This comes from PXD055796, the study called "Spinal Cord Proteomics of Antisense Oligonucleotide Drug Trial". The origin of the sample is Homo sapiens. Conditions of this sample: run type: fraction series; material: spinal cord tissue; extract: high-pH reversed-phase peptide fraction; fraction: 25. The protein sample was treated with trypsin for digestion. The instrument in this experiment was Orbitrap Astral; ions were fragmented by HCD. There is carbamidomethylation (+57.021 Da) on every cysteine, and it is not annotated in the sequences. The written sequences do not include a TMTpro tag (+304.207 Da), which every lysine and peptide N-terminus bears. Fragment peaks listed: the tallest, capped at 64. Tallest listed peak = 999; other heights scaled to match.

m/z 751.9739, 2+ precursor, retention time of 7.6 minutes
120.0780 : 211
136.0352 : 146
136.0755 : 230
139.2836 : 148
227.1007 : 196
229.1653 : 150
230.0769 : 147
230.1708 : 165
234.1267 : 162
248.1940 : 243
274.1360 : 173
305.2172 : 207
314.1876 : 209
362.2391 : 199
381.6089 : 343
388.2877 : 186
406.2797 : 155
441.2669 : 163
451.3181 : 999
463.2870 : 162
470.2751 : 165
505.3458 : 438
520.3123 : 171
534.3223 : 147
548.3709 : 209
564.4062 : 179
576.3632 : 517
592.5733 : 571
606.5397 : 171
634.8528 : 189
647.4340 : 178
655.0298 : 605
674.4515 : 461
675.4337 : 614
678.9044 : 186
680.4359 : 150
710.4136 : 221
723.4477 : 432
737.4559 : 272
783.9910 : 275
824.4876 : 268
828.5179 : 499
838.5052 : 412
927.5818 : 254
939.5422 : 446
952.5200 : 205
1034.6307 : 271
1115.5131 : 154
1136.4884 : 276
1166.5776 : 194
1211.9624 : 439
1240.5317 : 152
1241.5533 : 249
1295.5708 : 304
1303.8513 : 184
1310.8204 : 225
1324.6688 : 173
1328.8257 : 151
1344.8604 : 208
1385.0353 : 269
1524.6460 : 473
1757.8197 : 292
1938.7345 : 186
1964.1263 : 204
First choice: GTLVYTIK
Chance of being right: 99%
Modifications: only the fixed ones
Elemental formula: C58[13C]14H121N11[15N]4O18
Theoretical neutral mass: 1501.9365 Da
Share of listed intensity explained: 31%
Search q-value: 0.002
Protein: Metalloproteinase inhibitor 3 (TIMP3, P35625)
Taxon: Homo sapiens
Termini: one end was not made by the enzyme
Residues whose order the peaks leave open: none
Peaks accounted for:
136.08  imm(Y)
305.22  cleaved tag
362.24  b1+
451.32  y1+
463.29  b2+
548.37  a3+
564.41  y2+
576.36  b3+
647.43  y3-H2O+
675.43  b4+
828.52  y4+
838.51  b5+
927.58  y5+
939.54  b6+
1034.63  b7-H2O+